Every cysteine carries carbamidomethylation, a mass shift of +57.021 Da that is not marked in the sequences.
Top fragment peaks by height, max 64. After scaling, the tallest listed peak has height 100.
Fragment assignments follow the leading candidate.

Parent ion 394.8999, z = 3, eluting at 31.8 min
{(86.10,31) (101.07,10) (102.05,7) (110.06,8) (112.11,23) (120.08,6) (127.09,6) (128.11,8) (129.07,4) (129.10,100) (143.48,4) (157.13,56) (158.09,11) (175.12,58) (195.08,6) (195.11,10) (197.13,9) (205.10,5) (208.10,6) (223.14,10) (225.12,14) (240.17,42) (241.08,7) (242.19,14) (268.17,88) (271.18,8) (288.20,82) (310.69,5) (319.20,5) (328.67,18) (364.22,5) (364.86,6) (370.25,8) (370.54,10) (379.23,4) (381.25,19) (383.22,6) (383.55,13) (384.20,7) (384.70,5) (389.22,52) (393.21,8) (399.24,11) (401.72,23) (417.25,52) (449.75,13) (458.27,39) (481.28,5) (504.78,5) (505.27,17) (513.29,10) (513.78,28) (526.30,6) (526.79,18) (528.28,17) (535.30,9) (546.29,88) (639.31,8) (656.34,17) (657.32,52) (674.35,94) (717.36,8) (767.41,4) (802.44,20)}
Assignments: 175.12: y1+; 288.20: y2+; 417.25: y3+; 546.29: y4+; 674.35: y5+; 802.44: y6+; 401.72: y6++; 458.27: y7++; 268.17: b2+; 381.25: b3+; 319.20: b5++; 158.09: y1-NH3+; 271.18: y2-NH3+; 399.24: y3-H2O+; 528.28: y4-H2O+; 656.34: y5-H2O+; 657.32: y5-NH3+; 328.67: y5-H2O++; 393.21: y6-NH3++; 449.75: y7-NH3++; 513.29: y8-H2O++; 513.78: y8-NH3++; 364.22: b3-NH3+; 310.69: b5-NH3++; 112.11: a1+; 240.17: a2+; 389.22: prec-NH3+++; 242.19: int(LK); 370.25: int(QLK); 86.10: L/I immonium; 101.07: Q immonium; 102.05: E immonium
Candidate: [Delta:H(2)C(2)]-LQLKQEEIR
Confidence in the match: highly likely
Mass error: +0.9 ppm
Matched intensity: 71%
Bonds covered: 7 of 8
Protein: Chromosome condensation protein dpy-27 (dpy-27, P48996)
Residues: 807-815
Organism: Caenorhabditis elegans
Observed mass: 1181.678 Da
Order not fixed by the main ion series: L1-Q2

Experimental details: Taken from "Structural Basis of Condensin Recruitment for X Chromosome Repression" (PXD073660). The sample was obtained from Caenorhabditis elegans. The sample: treatment: BS3 cross-linking; dose: 0.5 mM BS3; extract: in-gel trypsin digest of cross-linked bands. Proteins were proteolysed with trypsin. Instrument: Orbitrap Ascend.